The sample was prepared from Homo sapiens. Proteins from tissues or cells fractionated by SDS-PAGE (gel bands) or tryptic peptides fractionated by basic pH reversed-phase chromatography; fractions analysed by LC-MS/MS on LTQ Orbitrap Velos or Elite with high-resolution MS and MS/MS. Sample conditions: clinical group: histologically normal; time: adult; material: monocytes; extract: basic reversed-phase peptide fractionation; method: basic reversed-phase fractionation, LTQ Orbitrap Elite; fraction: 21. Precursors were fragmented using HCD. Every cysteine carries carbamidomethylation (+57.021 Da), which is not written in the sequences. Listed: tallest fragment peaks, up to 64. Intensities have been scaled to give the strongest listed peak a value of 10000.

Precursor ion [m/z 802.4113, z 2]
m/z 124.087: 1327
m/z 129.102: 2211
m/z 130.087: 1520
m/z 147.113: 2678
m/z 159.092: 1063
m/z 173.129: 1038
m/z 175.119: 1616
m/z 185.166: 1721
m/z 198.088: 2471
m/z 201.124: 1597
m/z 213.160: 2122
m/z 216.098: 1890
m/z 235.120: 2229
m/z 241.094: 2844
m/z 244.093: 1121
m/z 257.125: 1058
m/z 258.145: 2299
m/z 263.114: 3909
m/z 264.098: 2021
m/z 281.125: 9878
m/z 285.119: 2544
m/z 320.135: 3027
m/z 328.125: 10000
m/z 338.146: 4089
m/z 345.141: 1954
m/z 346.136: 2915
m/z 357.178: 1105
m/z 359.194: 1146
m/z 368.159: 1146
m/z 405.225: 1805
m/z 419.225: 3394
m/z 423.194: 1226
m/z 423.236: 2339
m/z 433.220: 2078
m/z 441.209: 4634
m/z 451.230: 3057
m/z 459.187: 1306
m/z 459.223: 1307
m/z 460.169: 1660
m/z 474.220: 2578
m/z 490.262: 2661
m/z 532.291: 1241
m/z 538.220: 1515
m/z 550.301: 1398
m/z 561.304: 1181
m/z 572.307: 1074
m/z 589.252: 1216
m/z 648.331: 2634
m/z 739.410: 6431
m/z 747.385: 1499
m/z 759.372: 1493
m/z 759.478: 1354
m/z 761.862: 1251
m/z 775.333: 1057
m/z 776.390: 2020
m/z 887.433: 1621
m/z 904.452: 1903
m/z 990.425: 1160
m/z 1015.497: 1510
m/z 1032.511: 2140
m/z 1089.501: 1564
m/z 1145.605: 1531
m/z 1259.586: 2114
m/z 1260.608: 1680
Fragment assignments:
m/z 147.113: y1 +K
m/z 419.225: y4 +GSQ
m/z 490.262: y5 +A
m/z 561.304: y6 +A
m/z 648.331: y7 +S
m/z 776.390: y8 +Q
m/z 904.452: y9 +Q
m/z 1032.511: y10 +Q
m/z 1145.605: y11 +L
m/z 346.136: b3 +[+43.0058]-SQS
m/z 459.223: b4 +L
m/z 572.307: b5 +L
m/z 129.102: y1-H2O
m/z 130.087: y1-NH3
m/z 258.145: y2-NH3
m/z 759.372: y8-NH3
m/z 887.433: y9-NH3
m/z 1015.497: y10-NH3
m/z 241.094: b2-H2O
m/z 328.125: b3-H2O
m/z 441.209: b4-H2O
m/z 198.088: int(AGS-H2O)
m/z 216.098: int(AGS)
Interpretation: [+43.0058]-SQSLLQQQSAAGSQK, probability 90%
Elemental formula: C64H110N22O26
Mass error: +7.4 ppm
Cleavages seen: 10 of 14
Taxon: Homo sapiens
Measured neutral mass: 1602.808 Da
Order taken from the database: S1-S3, G12-Q14